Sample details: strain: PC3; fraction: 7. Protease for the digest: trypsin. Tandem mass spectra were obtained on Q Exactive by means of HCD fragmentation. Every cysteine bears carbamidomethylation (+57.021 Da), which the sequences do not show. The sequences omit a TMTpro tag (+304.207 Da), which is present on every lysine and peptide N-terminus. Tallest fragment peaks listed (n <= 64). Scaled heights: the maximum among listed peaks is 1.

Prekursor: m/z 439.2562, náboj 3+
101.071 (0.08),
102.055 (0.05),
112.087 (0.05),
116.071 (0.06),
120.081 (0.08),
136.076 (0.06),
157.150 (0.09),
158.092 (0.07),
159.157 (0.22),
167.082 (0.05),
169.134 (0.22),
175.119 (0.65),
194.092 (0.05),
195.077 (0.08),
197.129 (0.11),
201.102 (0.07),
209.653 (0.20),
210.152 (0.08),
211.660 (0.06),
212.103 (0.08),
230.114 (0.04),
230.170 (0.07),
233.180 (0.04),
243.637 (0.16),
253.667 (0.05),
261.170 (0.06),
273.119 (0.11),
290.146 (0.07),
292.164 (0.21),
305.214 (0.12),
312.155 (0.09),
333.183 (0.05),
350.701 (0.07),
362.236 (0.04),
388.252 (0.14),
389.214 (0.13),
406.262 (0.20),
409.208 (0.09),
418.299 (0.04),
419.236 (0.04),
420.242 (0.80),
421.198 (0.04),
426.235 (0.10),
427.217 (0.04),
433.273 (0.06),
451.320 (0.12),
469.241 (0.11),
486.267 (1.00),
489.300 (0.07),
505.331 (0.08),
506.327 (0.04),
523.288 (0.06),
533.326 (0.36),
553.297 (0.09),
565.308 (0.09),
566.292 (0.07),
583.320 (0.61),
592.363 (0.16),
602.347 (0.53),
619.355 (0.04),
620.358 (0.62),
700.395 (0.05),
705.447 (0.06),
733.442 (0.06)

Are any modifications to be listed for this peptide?
No, none.

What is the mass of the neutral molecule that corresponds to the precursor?
From (m/z − 1.00728) × 3 we get 1314.747 Da.

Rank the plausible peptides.
1. DLSLPPVDR [0.99]

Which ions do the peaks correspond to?
486.267 (y4); 420.242 (b1); 175.119 (y1); 620.358 (b3); 583.320 (y5); 602.347 (b3-H2O); 533.326 (b2); 169.134 (PV-CO internal); 292.164 (y5(2+)); 243.637 (y4(2+)); 592.363 (a3); 389.214 (y3); 305.214 (whole tag); 197.129 (PV internal); 469.241 (y4-NH3); 273.119 (y2-NH3); 409.208 (PPVD internal); 312.155 (PVD internal); 565.308 (y5-H2O); 505.331 (a2); 566.292 (y5-NH3); 290.146 (y2); 158.092 (y1-NH3); 705.447 (a4); 733.442 (b4); 112.087 (imm. R-NH3)

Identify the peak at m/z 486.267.
The signal at m/z 486.267 corresponds to y4, namely the last 4 residues (PVDR), charge 1+.

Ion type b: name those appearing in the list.
b1, b2, b3 and b4.

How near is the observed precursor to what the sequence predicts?
The calculated m/z comes out at 439.2562, for an error of 0.0 ppm.

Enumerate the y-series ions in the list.
y1, y2, y3, y4 and y5.